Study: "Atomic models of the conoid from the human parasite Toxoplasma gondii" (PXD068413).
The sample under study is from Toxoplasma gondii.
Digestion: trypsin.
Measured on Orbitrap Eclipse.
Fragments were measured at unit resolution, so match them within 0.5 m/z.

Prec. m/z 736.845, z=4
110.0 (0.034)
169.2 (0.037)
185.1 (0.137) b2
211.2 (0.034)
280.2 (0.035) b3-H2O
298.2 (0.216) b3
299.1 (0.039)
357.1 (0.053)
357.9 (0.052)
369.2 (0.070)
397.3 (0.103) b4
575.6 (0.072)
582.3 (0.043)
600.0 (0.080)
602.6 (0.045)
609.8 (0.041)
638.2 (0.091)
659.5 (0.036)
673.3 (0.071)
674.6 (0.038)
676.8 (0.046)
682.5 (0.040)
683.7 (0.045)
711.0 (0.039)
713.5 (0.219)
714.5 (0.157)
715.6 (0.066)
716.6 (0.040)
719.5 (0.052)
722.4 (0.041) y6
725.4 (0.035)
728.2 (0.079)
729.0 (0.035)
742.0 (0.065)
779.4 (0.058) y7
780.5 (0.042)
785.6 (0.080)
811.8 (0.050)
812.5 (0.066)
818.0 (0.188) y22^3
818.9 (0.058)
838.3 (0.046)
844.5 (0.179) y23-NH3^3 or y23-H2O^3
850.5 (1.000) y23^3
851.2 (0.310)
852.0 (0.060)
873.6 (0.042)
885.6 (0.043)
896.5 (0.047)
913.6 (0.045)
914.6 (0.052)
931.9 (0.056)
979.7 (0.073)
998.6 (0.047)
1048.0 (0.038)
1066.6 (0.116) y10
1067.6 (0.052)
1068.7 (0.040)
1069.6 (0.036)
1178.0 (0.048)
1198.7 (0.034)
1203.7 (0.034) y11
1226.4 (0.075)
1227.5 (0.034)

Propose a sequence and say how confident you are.
SPLVPPAFFEDAHADFHSAEGFEAAER 0.99

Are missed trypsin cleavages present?
No site was missed.